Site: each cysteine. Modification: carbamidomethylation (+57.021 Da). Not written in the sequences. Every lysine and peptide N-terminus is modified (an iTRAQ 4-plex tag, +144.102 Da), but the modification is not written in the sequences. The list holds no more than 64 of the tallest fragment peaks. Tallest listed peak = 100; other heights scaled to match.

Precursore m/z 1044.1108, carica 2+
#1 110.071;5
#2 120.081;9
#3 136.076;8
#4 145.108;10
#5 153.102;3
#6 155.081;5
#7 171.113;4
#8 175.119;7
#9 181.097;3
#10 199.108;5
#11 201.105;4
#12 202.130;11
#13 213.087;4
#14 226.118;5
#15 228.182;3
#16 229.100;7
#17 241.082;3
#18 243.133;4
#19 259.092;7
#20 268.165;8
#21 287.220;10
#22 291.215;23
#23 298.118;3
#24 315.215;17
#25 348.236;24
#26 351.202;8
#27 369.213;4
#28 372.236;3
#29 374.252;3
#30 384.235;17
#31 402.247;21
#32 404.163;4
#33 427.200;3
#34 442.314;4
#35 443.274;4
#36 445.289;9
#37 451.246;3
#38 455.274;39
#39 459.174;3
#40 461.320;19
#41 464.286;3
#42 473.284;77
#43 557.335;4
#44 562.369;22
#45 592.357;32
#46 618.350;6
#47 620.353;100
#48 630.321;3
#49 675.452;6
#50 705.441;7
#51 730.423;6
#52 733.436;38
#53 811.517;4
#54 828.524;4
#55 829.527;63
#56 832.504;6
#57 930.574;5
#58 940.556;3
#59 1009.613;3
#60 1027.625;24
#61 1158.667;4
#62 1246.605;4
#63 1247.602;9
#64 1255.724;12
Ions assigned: imm(F) at 120.081, tag ion at 145.108, int. PG at 155.081, int. GL at 171.113, int. PT-H2O at 181.097, int. PT at 199.108, int. PM-CO at 201.105, b1 at 202.130, int. PM at 229.100, int. PGL at 268.165, a2 at 287.220, y1 at 291.215, b2 at 315.215, y2 at 348.236, int. TPGL at 369.213, a3 at 374.252, b3-H2O at 384.235, b3 at 402.247, int. PMPT at 427.200, a4 at 445.289, b4-H2O at 455.274, y3 at 461.320, b4 at 473.284, y4 at 562.369, a5 at 592.357, b5 at 620.353, y5 at 675.452, a6 at 705.441, b6 at 733.436, y7-H2O at 811.517, y7 at 829.527, b7 at 832.504, y8 at 930.574, y9-H2O at 1009.613, y9 at 1027.625, y10 at 1158.667, y11 at 1255.724
Sequences that fit:
#1 GISAFLVPMPTPGLTLGK	firm
Modifications: only the fixed ones | Calculated monoisotopic mass: 2086.2104 Da | Cleavages seen: 16 of 17

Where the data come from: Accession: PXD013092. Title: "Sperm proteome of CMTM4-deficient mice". In terms of species, the sample is from Mus musculus. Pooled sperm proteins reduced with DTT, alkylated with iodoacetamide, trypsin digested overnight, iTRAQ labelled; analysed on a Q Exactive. The sample: material: sperm; itraq mix: Cmtm4 knockout and wild type. Enzyme: trypsin. Measurements were performed with Q Exactive as the instrument.